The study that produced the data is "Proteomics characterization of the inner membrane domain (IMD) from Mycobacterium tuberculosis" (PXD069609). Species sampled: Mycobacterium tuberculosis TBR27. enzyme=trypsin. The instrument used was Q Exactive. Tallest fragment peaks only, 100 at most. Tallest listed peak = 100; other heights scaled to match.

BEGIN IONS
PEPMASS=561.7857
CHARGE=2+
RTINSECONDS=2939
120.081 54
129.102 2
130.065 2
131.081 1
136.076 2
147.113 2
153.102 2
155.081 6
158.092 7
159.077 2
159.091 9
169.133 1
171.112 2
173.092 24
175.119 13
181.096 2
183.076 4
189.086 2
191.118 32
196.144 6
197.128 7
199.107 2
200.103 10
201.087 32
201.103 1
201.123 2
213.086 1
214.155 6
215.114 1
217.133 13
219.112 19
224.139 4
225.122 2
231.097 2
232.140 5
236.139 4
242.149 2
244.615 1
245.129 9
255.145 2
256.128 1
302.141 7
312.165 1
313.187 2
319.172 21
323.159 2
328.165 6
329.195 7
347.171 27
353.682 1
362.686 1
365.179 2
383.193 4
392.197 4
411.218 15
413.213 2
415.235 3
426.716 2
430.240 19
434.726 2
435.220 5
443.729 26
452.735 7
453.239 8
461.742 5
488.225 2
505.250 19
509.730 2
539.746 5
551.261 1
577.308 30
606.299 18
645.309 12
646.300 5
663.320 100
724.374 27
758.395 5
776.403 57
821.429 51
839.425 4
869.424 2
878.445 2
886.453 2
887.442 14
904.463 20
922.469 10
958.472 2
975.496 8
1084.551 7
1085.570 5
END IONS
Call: FAQLGTWSGR, almost certain
Modified residues: none | Explained intensity: 58% | Bonds covered: 9 of 9 | Order taken from the database: none
Interpreted peaks: immonium F at 120.08; GT-CO internal at 131.08; y1-NH3 at 158.09; GT internal at 159.08; immonium W at 159.09; LG internal at 171.11; y1 at 175.12; a2 at 191.12; AQ internal at 200.10; b2-H2O at 201.10; QL-CO internal at 214.16; y2-NH3 at 215.11; b2 at 219.11; y2 at 232.14; QL internal at 242.15; AQL internal at 313.19; y3 at 319.17; y6-H2O^2+ at 323.16; b3 at 347.17; y8-H2O^2+ at 443.73; y8^2+ at 452.74; y8^2+ isotope at 453.24; y4-NH3 at 488.23; y4 at 505.25; y5 at 606.30; y6-H2O at 645.31; y6 at 663.32; y7-H2O at 758.40; y7 at 776.40; y8-H2O at 886.45; y8-NH3 at 887.44; y8 at 904.46; y9-NH3 at 958.47; y9 at 975.50